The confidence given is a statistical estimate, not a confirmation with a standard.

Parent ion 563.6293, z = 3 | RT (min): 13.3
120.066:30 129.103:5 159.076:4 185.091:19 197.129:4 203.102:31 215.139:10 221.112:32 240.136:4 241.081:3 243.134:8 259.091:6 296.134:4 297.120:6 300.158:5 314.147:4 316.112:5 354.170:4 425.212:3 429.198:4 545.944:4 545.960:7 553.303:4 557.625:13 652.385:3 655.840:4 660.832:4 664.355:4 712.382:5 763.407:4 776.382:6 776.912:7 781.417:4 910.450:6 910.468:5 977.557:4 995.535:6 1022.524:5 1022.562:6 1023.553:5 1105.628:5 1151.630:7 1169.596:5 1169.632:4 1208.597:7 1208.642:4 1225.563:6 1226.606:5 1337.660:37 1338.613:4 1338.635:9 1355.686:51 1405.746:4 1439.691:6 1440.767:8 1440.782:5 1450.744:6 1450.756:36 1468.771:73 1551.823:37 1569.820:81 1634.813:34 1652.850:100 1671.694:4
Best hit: QGQKKVEELEGEITT
Confidence: high, 90%
Modified residues: none; Monoisotopic mass: 1687.8628 Da; Mass error: +1.9 ppm; Cleavages seen: 4 of 14; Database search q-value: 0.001
Ions assigned: 120.066: y1; 197.129: IT-18 internal; 203.102: y2-18; 215.139: IT internal; 221.112: y2; 241.081: EE-18 internal; 243.134: EL internal; 259.091: EE internal; 296.134: b3-18; 297.120: b3-17; 300.158: LEG internal; 314.147: b3; 316.112: EGE internal; 425.212: b4-17; 429.198: ELEG internal; 557.625: p-18(3+); 652.385: b6-17; 781.417: b7-17; 910.468: b8-17; 1022.562: b9-18; 1023.553: b9-17; 1208.642: b11-18; 1355.686: b12; 1440.782: a13; 1450.756: b13-18; 1468.771: b13; 1569.820: b14

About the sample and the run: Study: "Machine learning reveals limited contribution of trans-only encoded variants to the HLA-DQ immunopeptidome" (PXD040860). Organism: Homo sapiens. Recorded for this sample: run type: fraction series; strain: IHW09023; material: HLA-homozygous B lymphoblastoid cells; medium: RPMI with 15% fetal bovine serum and sodium pyruvate; extract: HLA-DQ-bound peptides (SPVL3 antibody affinity eluate); fraction: RP-HPLC fraction 19. Protease treatment was omitted before the peptides were measured. Run on TripleTOF 5600.